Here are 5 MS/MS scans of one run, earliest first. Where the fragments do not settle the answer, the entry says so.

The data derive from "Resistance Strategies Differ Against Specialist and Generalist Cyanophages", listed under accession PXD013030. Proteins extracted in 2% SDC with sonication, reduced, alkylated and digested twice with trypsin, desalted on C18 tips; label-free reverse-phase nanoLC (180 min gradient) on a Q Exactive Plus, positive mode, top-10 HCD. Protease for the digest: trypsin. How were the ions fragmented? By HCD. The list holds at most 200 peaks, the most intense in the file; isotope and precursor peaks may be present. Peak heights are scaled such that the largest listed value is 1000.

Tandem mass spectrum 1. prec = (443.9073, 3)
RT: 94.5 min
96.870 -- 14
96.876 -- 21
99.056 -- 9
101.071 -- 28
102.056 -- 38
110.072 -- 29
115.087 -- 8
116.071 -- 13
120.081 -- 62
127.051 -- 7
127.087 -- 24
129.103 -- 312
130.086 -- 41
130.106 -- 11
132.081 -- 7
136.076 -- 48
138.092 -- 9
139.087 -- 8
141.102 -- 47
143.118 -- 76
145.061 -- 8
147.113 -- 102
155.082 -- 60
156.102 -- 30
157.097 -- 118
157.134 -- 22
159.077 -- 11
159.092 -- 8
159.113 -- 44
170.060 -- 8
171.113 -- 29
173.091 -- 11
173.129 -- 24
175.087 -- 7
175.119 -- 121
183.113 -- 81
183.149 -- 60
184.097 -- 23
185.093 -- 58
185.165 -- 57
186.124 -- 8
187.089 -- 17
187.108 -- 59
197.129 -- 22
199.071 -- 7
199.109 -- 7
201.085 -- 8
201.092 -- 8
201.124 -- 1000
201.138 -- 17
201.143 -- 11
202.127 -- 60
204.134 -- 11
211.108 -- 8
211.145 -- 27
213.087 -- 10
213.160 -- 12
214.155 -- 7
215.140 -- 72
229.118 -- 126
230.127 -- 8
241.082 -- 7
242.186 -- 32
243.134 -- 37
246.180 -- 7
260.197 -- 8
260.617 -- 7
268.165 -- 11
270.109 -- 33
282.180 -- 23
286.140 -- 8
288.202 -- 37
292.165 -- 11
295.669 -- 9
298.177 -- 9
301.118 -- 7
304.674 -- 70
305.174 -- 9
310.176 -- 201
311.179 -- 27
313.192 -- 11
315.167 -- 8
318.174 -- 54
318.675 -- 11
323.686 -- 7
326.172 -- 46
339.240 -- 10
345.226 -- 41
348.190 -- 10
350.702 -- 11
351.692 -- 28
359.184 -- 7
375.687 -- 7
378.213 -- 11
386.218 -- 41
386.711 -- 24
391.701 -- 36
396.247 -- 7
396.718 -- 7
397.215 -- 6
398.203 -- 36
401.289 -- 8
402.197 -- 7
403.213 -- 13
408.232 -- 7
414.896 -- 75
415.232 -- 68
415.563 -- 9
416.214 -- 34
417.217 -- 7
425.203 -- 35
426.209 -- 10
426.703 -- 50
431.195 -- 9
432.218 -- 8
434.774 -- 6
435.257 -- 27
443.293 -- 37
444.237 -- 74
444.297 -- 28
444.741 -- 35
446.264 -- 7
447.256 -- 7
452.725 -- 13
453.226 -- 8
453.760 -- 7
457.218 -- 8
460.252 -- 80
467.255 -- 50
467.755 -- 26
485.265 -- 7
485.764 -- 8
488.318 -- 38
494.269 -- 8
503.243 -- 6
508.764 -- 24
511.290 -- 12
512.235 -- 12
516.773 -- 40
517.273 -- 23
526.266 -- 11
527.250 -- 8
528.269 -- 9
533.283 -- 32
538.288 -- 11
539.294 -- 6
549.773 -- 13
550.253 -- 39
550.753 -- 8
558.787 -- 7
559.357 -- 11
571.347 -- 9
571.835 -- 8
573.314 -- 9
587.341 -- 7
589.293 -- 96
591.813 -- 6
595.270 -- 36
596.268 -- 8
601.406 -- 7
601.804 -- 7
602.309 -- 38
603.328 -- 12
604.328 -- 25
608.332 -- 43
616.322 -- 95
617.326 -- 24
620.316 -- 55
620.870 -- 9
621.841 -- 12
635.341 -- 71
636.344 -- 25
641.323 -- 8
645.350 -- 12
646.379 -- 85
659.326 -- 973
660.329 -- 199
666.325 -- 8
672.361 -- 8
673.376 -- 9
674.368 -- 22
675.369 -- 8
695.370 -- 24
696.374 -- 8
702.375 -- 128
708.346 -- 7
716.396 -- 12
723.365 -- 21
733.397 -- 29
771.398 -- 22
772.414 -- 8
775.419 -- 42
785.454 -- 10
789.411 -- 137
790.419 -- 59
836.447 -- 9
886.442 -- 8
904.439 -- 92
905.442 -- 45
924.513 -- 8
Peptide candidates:
- SPIKPGDPIDYK (prob. 90%)
Mods: none
Elemental formula: C61H96N14O19
Residues whose order the peaks leave open: P5-G6
Fragment ions: y1-H2O (129.10), y1-NH3 (130.09), y1-H2O iso1 (130.11), imm. Y (136.08), y1 (147.11), a2 (157.10), b2 (185.09), y2-H2O (292.17), b3 (298.18), y2 (310.18), y2 iso1 (311.18), y5++ (318.17), y5++ iso1 (318.68), b7++ (348.19), y6++ (375.69), b8++ (396.72), y11+++ (414.90), y11+++ iso1 (415.23), y11+++ iso2 (415.56), y3 (425.20), y3 iso1 (426.21), y8++ (452.73), y8++ iso1 (453.23), y9++ (516.77), y9++ iso1 (517.27), y4 (538.29), y4 iso1 (539.29), y10++ (573.31), y11++ (621.84), y5 (635.34), y5 iso1 (636.34), b7 (695.37), b7 iso1 (696.37), y8 (904.44), y8 iso1 (905.44)

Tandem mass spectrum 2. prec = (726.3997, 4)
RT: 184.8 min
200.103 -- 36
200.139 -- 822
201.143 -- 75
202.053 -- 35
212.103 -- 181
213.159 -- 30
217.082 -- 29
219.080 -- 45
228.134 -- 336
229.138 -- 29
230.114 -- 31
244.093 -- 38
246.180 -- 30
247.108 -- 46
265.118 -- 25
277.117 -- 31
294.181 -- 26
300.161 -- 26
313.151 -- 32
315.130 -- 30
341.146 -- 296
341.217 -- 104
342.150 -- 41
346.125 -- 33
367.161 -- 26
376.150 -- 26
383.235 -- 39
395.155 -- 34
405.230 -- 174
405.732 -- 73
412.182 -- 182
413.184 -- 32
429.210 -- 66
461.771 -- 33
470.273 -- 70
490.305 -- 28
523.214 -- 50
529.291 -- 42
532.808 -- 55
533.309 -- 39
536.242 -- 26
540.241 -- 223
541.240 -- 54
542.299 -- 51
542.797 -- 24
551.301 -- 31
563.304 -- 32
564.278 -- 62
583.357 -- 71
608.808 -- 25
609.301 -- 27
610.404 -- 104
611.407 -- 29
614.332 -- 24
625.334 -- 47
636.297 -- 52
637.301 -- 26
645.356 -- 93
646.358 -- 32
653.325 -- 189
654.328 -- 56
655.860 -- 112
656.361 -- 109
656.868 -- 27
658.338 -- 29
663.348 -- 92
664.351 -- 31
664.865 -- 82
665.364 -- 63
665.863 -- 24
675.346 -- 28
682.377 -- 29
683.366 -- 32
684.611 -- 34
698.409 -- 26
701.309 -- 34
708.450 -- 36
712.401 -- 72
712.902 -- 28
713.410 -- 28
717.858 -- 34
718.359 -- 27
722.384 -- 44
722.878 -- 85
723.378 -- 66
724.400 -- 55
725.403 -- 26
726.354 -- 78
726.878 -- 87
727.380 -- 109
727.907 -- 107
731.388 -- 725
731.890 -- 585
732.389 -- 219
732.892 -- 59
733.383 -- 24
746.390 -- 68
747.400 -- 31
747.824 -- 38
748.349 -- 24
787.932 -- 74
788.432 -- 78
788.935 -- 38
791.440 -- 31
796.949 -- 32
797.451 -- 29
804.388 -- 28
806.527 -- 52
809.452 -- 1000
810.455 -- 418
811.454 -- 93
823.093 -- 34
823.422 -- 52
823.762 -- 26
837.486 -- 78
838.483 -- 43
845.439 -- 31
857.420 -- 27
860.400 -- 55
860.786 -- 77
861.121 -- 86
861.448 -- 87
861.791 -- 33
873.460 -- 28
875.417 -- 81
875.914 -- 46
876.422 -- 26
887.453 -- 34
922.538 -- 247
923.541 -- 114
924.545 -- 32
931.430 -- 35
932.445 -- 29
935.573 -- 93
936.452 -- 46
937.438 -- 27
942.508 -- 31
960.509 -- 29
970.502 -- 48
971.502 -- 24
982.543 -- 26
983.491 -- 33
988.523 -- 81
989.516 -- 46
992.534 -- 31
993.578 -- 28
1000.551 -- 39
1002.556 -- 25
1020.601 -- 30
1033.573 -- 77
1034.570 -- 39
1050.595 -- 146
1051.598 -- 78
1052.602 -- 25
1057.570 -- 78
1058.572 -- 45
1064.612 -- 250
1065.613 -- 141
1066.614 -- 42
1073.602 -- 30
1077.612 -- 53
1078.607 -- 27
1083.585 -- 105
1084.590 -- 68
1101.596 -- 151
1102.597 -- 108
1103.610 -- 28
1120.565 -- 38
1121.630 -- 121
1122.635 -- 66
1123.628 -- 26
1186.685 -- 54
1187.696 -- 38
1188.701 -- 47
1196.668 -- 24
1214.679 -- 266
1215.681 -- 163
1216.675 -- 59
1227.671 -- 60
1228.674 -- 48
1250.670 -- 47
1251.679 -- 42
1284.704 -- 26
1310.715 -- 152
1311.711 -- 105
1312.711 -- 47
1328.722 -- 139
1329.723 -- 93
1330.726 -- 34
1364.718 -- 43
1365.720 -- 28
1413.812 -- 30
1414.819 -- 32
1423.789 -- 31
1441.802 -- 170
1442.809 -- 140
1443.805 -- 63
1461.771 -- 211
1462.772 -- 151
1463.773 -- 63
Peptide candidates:
- (+57.02)-GLLLRPVEEYTIPNEAQLPELSHVK (prob. 65%)
Fragment ions: int. AQ (200.10), a2 (200.14), a2 iso1 (201.14), int. PN (212.10), b2 (228.13), b2 iso1 (229.14), int. NE (244.09), y2 (246.18), int. YT-H2O (247.11), int. YT (265.12), int. NEA (315.13), int. PNE (341.15), b3 (341.22), int. PNE iso1 (342.15), y7++ (405.23), y7++ iso1 (405.73), int. PNEA (412.18), int. PNEA iso1 (413.18), y8++ (461.77), y4 (470.27), b9++ (532.81), b9++ iso1 (533.31), int. PNEAQ (540.24), int. PNEAQ iso1 (541.24), int. PELSH (564.28), y5 (583.36), b5 (610.40), b5 iso1 (611.41), int. PNEAQL (653.33), int. PNEAQL iso1 (654.33), b11-H2O++ (655.86), b11-H2O++ iso1 (656.36), b11-H2O++ iso2 (656.87), int. PELSHV (663.35), int. PELSHV iso1 (664.35), b11++ (664.87), b11++ iso1 (665.36), b11++ iso2 (665.86), y6 (712.40), y6 iso1 (713.41), y13-H2O++ (722.38), y13-NH3++ (722.88), y13-NH3++ iso1 (723.38), y13++ (731.39), y13++ iso1 (731.89), y13++ iso2 (732.39), y13++ iso3 (732.89), y14++ (787.93), y14++ iso1 (788.43), y14++ iso2 (788.94), y7-H2O (791.44), b7 (806.53), y7 (809.45), y7 iso1 (810.46), y7 iso2 (811.45), y8 (922.54), y8 iso1 (923.54), y8 iso2 (924.55), b8 (935.57), y9-NH3 (1033.57), y9-NH3 iso1 (1034.57), y9 (1050.60), y9 iso1 (1051.60), y9 iso2 (1052.60), b9 (1064.61), b9 iso1 (1065.61), b9 iso2 (1066.61), y10 (1121.63), y10 iso1 (1122.64), b10 (1227.67), b10 iso1 (1228.67), y11 (1250.67), y11 iso1 (1251.68), b11-H2O (1310.72), b11-H2O iso1 (1311.71), b11-H2O iso2 (1312.71), b11 (1328.72), b11 iso1 (1329.72), b11 iso2 (1330.73), y12 (1364.72), y12 iso1 (1365.72), a12 (1413.81), a12 iso1 (1414.82), b12-H2O (1423.79), b12 (1441.80), b12 iso1 (1442.81), b12 iso2 (1443.81), y13 (1461.77), y13 iso1 (1462.77), y13 iso2 (1463.77)

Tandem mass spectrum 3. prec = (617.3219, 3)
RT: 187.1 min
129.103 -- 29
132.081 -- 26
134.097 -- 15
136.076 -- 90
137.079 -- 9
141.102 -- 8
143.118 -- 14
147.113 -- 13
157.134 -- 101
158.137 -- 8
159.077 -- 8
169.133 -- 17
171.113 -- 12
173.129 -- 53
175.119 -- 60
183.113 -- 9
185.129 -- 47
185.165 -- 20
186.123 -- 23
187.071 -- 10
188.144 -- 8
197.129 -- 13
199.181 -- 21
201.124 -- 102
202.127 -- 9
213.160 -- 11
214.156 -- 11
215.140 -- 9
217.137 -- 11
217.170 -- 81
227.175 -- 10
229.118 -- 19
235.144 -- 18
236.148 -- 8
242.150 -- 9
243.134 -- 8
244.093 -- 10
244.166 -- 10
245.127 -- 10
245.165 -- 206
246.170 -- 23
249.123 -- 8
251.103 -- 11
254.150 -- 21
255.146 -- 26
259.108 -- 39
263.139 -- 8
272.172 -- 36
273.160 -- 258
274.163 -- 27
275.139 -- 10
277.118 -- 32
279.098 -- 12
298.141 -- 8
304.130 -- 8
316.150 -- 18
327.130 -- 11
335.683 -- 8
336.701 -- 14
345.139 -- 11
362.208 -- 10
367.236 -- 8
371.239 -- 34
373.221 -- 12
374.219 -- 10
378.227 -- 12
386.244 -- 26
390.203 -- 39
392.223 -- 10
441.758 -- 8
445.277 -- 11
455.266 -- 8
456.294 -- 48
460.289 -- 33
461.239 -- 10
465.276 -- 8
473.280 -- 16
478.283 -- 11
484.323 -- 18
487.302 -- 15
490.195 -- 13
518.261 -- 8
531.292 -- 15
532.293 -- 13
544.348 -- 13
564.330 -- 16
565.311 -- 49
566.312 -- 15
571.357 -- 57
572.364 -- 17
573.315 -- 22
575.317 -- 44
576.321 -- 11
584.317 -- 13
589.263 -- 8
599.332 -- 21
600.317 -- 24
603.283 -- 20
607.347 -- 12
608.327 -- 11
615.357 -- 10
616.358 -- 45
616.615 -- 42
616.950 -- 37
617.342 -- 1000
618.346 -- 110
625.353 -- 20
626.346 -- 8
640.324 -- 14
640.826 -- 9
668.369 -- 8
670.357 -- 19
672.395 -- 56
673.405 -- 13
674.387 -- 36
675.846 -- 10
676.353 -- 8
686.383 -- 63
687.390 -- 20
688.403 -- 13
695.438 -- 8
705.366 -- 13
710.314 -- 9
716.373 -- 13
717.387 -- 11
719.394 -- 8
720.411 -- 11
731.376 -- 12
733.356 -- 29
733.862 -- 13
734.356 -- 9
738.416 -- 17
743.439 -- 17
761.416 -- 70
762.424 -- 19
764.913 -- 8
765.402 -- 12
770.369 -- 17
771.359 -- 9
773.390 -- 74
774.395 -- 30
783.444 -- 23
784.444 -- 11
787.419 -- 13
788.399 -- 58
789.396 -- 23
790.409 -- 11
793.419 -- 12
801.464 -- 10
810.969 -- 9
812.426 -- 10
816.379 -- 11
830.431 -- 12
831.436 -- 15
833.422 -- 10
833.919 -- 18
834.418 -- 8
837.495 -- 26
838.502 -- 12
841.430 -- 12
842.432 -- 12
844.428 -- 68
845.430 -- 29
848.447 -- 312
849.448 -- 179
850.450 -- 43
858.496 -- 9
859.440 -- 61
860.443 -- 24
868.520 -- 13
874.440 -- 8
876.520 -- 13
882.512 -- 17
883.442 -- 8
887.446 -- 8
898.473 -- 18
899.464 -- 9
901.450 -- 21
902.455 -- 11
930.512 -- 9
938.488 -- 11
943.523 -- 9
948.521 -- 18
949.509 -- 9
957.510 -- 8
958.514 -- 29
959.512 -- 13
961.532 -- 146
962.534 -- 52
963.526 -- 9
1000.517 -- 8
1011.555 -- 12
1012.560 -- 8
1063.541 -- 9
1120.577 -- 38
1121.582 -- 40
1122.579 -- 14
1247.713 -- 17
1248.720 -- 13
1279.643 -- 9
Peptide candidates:
- LLSQC(+57.02)DALVYDSLVPR via the M+1 peak (prob. 85%)
Mods: carbamidomethylation on C5
Elemental formula: C81H133N21O26S
Residues whose order the peaks leave open: S3-L8
Fragment ions: imm. Y (136.08), imm. Y iso1 (137.08), y1 (175.12), y3++ (186.12), a2 (199.18), b2 (227.18), y2-NH3 (255.15), y2 (272.17), y3 (371.24), y4 (484.32), y5 (571.36), y5 iso1 (572.36), y6-H2O (668.37), y6 (686.38), y6 iso1 (687.39), y7-H2O (831.44), y15-H2O++ (859.44), b8-H2O (883.44), b8 (901.45), b8 iso1 (902.46), y8-H2O (930.51), y8 (948.52), b9 (1000.52)

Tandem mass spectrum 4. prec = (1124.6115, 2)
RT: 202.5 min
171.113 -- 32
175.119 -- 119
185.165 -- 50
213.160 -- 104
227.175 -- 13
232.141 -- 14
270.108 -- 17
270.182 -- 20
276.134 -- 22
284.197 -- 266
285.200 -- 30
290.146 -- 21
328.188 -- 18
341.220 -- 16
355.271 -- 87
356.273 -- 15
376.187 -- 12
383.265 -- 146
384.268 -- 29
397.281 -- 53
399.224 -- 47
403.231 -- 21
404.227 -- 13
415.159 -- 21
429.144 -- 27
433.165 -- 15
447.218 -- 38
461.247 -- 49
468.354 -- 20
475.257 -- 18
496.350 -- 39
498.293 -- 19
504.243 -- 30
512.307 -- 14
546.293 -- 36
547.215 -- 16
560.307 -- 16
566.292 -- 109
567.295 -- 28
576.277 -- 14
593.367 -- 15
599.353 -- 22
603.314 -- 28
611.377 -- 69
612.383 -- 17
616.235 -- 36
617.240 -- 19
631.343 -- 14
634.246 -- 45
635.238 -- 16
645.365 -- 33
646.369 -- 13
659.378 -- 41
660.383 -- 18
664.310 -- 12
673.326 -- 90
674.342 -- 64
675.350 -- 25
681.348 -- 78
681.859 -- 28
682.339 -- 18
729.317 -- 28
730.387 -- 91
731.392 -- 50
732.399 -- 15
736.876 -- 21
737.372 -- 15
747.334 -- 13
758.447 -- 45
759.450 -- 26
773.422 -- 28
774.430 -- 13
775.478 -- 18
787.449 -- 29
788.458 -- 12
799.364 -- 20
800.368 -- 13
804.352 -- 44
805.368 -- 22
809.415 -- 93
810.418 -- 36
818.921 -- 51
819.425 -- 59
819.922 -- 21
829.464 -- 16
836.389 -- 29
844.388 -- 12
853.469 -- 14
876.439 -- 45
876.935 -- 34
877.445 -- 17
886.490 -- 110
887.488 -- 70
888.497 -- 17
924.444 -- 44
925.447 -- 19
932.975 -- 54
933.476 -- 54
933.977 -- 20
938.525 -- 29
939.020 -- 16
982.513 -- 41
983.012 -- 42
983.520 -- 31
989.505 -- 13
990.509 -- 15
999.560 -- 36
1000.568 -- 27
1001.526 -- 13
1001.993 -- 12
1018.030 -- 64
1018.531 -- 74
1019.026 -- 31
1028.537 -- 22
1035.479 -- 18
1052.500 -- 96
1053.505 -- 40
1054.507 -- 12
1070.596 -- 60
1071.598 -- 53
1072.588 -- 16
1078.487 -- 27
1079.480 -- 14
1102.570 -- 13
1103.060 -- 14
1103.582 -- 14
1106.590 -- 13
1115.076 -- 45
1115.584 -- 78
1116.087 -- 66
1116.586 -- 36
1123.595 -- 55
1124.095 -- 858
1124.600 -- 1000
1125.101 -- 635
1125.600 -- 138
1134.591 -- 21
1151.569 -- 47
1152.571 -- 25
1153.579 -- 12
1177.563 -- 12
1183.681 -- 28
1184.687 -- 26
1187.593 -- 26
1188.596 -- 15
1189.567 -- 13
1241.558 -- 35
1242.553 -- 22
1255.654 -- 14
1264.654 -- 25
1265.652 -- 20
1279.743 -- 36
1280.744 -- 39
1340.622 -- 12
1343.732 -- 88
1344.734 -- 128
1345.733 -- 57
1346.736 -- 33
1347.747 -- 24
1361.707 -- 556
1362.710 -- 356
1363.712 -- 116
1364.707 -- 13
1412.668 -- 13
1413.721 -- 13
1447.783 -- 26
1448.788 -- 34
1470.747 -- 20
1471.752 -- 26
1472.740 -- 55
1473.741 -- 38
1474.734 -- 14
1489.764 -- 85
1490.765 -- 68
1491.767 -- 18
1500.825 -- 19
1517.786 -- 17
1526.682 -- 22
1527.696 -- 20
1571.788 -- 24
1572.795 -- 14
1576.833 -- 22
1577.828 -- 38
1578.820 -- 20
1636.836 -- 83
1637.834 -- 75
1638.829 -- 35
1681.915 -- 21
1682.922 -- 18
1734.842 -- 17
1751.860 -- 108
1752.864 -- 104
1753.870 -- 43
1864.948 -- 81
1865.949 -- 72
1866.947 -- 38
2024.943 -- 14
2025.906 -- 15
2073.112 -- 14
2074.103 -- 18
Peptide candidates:
- LVAVLDFQPLVQDKDYLDR via the M+1 peak (prob. 99%)
Mods: none
Elemental formula: C103H163N25O31
Residues whose order the peaks leave open: L1-V2, K14-D15
Fragment ions: int. VA (171.11), y1 (175.12), a2 (185.17), b2 (213.16), int. VAV (270.18), int. FQ (276.13), b3 (284.20), b3 iso1 (285.20), y2 (290.15), int. VLD (328.19), int. LVQ (341.22), a4 (355.27), a4 iso1 (356.27), int. LDF (376.19), b4 (383.27), b4 iso1 (384.27), int. AVLD (399.22), y3 (403.23), a5 (468.35), int. VLDF (475.26), b5 (496.35), int. LDFQ (504.24), y4 (566.29), y4 iso1 (567.30), b6-H2O (593.37), b6 (611.38), b6 iso1 (612.38), y12-NH3++ (736.88), y12-NH3++ iso1 (737.37), b7 (758.45), b7 iso1 (759.45), y6 (809.42), y6 iso1 (810.42), y13++ (818.92), y13++ iso1 (819.43), y13++ iso2 (819.92), y14++ (876.44), y14++ iso1 (876.94), y7 (924.44), y7 iso1 (925.45), y15++ (932.98), y15++ iso1 (933.48), y15++ iso2 (933.98), y16++ (982.51), y16++ iso1 (983.01), y16++ iso2 (983.52), y17++ (1018.03), y17++ iso1 (1018.53), y17++ iso2 (1019.03), b18-NH3++ (1028.54), y8-NH3 (1035.48), y8 (1052.50), y8 iso1 (1053.51), y8 iso2 (1054.51), precursor-NH3++ (1115.58), precursor-NH3++ iso1 (1116.09), precursor-NH3++ iso2 (1116.59), y9 (1151.57), y9 iso1 (1152.57), y9 iso2 (1153.58), y10 (1264.65), y10 iso1 (1265.65), y11 (1361.71), y11 iso1 (1362.71), y11 iso2 (1363.71), y11 iso3 (1364.71), y12-H2O (1471.75), y12-NH3 (1472.74), y12-NH3 iso1 (1473.74), y12-NH3 iso2 (1474.73), y12 (1489.76), y12 iso1 (1490.77), y12 iso2 (1491.77), y13 (1636.84), y13 iso1 (1637.83), y13 iso2 (1638.83), b15 (1681.92), b15 iso1 (1682.92), y14-NH3 (1734.84), y14 (1751.86), y14 iso1 (1752.86), y14 iso2 (1753.87), y15 (1864.95), y15 iso1 (1865.95), y15 iso2 (1866.95)

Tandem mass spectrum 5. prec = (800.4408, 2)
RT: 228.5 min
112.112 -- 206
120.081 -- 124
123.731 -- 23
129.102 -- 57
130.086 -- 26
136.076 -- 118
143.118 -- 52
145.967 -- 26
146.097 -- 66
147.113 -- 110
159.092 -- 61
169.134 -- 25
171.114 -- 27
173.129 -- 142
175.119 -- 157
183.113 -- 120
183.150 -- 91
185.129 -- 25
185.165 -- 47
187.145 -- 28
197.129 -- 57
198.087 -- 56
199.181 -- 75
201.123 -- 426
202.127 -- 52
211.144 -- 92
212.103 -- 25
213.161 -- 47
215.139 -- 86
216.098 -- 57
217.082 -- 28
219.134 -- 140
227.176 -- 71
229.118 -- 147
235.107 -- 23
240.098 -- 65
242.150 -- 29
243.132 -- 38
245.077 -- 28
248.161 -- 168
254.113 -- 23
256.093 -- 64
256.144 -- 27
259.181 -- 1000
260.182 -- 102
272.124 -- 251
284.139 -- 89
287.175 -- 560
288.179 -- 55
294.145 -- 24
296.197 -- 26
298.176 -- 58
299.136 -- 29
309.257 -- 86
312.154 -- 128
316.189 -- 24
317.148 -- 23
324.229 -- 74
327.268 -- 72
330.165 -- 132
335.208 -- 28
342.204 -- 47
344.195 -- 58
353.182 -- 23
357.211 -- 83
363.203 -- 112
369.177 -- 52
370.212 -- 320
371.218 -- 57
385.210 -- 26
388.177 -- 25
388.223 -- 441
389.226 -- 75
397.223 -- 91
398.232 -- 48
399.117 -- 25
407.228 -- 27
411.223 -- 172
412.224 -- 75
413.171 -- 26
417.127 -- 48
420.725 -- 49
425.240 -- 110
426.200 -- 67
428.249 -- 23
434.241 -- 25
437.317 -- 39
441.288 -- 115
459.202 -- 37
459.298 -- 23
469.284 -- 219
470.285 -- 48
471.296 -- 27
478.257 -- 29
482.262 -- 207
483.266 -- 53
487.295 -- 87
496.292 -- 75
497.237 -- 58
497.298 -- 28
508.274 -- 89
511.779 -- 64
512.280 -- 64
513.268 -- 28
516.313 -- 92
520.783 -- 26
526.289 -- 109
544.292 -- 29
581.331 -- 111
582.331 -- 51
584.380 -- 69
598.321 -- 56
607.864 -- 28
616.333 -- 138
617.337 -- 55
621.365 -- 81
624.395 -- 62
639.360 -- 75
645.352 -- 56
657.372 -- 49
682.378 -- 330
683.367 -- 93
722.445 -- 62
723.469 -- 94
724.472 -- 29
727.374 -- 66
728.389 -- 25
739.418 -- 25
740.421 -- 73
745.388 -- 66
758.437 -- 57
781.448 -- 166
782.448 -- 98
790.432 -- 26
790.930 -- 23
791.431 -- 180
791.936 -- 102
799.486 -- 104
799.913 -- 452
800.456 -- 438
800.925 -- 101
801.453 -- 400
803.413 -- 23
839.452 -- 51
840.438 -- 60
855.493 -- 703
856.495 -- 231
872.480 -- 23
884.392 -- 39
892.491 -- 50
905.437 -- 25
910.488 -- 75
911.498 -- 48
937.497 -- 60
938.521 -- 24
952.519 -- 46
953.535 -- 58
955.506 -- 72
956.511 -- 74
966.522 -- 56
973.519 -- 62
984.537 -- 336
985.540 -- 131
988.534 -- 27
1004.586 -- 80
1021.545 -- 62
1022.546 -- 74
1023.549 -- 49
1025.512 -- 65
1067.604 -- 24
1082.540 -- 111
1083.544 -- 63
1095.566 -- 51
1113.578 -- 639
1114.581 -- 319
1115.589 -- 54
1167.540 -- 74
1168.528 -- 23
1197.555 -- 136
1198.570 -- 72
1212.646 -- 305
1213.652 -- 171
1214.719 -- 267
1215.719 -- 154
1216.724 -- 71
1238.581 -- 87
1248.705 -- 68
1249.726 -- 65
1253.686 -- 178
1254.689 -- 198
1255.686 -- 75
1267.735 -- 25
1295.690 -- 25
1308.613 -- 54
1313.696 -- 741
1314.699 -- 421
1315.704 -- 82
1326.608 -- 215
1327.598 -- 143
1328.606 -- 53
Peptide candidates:
- (+26.02)-FLTVEEPLEEVLR (prob. 65%)
Fragment ions: imm. F (120.08), a1 (146.10), int. TV-CO (173.13), y1 (175.12), int. TV-H2O (183.11), int. PL-CO (183.15), int. VL-CO (185.17), int. LT-CO (187.15), int. LT-H2O (197.13), int. TV (201.12), int. TV iso1 (202.13), int. PL (211.14), int. VL (213.16), int. LT (215.14), int. VE (229.12), int. LE (243.13), a2 (259.18), a2 iso1 (260.18), b2 (287.18), b2 iso1 (288.18), int. TVE-H2O (312.15), int. TVE (330.17), int. EVL (342.20), b3-H2O (370.21), b3-H2O iso1 (371.22), b3 (388.22), b3 iso1 (389.23), y7++ (428.25), a4 (459.30), b4-H2O (469.28), b4-H2O iso1 (470.29), b4 (487.30), y4 (516.31), b5-H2O (598.32), b5 (616.33), b5 iso1 (617.34), y5 (645.35), b6-H2O (727.37), y6-H2O (740.42), y6 (758.44), precursor-H2O++ (791.43), precursor-H2O++ iso1 (791.94), y7 (855.49), y7 iso1 (856.50), b8-H2O (937.50), b8 (955.51), b8 iso1 (956.51), y8-H2O (966.52), y8 (984.54), y8 iso1 (985.54), y9-H2O (1095.57), y9 (1113.58), y9 iso1 (1114.58), y9 iso2 (1115.59), y10 (1212.65), y10 iso1 (1213.65), y11-H2O (1295.69), y11 (1313.70), y11 iso1 (1314.70), y11 iso2 (1315.70)